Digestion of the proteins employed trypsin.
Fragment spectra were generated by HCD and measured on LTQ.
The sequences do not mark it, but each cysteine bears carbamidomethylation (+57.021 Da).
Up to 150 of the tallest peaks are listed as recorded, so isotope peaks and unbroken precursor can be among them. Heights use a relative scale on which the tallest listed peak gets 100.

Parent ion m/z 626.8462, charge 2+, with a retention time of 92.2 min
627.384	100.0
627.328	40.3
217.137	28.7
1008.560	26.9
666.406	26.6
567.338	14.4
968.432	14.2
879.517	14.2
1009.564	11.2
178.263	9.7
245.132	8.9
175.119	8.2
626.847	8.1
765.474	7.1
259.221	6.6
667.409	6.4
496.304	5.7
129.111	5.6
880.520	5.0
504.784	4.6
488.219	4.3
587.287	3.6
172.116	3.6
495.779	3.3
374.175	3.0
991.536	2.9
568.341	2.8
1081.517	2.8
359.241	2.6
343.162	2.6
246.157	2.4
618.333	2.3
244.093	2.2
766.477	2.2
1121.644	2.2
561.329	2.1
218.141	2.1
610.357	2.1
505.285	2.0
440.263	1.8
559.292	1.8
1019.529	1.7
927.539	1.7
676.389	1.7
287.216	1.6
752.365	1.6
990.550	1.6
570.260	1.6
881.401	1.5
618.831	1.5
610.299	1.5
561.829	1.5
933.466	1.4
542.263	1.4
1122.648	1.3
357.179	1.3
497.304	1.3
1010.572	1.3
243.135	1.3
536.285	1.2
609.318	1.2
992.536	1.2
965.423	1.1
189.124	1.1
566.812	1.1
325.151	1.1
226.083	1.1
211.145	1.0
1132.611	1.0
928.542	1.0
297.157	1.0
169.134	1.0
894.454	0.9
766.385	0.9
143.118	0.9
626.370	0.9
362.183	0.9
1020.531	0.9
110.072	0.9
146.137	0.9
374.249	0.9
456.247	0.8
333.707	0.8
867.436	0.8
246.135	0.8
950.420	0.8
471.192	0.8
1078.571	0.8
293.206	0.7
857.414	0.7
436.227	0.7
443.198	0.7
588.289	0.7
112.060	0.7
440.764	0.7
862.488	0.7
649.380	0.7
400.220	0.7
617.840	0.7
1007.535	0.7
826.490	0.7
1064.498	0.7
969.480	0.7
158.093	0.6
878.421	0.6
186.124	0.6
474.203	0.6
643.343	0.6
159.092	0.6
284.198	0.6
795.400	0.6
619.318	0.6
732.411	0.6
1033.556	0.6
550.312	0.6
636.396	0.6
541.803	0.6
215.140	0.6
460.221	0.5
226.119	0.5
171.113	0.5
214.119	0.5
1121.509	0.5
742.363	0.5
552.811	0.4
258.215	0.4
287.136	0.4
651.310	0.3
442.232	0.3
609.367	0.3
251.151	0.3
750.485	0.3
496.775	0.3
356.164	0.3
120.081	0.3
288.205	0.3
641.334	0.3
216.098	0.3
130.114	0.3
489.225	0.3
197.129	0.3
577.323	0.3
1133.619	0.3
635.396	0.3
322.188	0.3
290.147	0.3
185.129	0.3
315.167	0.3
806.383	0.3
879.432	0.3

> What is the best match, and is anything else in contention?
MIENVVAHLAR
Est. probability: 99%
Not ruled out: none in contention

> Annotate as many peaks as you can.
[(110.072, "imm H"), (143.118, "int VA-CO"), (158.093, "y1-NH3"), (171.113, "int VA"), (175.119, "y1"), (185.129, "int LA"), (186.124, "int NV-CO"), (214.119, "int NV"), (215.140, "int IE-CO"), (216.098, "int EN-CO"), (217.137, "a2"), (218.141, "a2 iso1"), (226.083, "int EN-H2O"), (243.135, "int IE"), (244.093, "int EN"), (245.132, "b2"), (246.135, "b2 iso1"), (246.157, "y2"), (251.151, "int HL"), (322.188, "int AHL"), (325.151, "int ENV-H2O"), (333.707, "y6^2+"), (343.162, "int ENV"), (356.164, "b3-H2O"), (357.179, "int IEN"), (359.241, "y3"), (374.175, "b3"), (440.263, "y8^2+"), (440.764, "y8^2+ iso1"), (442.232, "int ENVV"), (456.247, "int IENV"), (460.221, "a4"), (471.192, "b4-NH3"), (488.219, "b4"), (489.225, "b4 iso1"), (495.779, "y9-H2O^2+"), (496.304, "y4"), (497.304, "y4 iso1"), (504.784, "y9^2+"), (505.285, "y9^2+ iso1"), (550.312, "y5-NH3"), (552.811, "y10-NH3^2+"), (559.292, "a5"), (561.329, "y10^2+"), (561.829, "y10^2+ iso1"), (567.338, "y5"), (568.341, "y5 iso1"), (570.260, "b5-NH3"), (587.287, "b5"), (588.289, "b5 iso1"), (617.840, "prec-H2O^2+"), (618.333, "prec-NH3^2+"), (618.831, "prec-NH3^2+ iso1"), (626.847, "prec^2+"), (649.380, "y6-NH3"), (666.406, "y6"), (667.409, "y6 iso1"), (765.474, "y7"), (766.477, "y7 iso1"), (862.488, "y8-NH3"), (879.517, "y8"), (880.520, "y8 iso1"), (894.454, "b8"), (990.550, "y9-H2O"), (991.536, "y9-NH3"), (992.536, "y9-NH3 iso1"), (1007.535, "b9"), (1008.560, "y9"), (1009.564, "y9 iso1"), (1010.572, "y9 iso2"), (1078.571, "b10"), (1121.644, "y10"), (1122.648, "y10 iso1")]

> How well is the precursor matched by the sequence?
From the calculated m/z, 626.8452, an error of +1.7 ppm follows.